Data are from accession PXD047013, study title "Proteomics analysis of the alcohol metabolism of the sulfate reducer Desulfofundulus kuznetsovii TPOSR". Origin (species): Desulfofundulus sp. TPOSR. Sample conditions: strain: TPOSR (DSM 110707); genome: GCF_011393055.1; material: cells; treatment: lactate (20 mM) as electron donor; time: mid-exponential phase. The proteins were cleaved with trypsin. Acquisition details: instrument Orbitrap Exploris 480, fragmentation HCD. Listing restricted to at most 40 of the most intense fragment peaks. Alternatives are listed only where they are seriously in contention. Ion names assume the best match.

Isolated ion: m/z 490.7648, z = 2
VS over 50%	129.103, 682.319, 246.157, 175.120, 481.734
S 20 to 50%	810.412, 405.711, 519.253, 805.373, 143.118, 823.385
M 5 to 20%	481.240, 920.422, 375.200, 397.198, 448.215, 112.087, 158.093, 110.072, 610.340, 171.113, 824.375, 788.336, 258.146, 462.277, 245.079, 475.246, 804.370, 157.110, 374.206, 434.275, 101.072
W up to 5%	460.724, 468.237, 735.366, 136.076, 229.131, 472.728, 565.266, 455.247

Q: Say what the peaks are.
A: y1 +R (175.120); y2 +A (246.157); y4 +SD (448.215); y5 +A (519.253); y6 +Y (682.319); y7 +K (810.412); y7++ (405.711); y8++ +V (455.247); b2 +AV (171.113); b4 +KY (462.277); b7 +ASD (735.366); y1-H2O (157.110); y1-NH3 (158.093); y2-NH3 (229.131); y7-NH3++ (397.198); a2 (143.118); a4 (434.275); imm R-NH3 (112.087); imm Y (136.076)

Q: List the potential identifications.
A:
1. AVKYASDAR	99%

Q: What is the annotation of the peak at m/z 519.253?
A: Peak m/z 519.253 -> y5: the last 5 residues (ASDAR), charge 1+.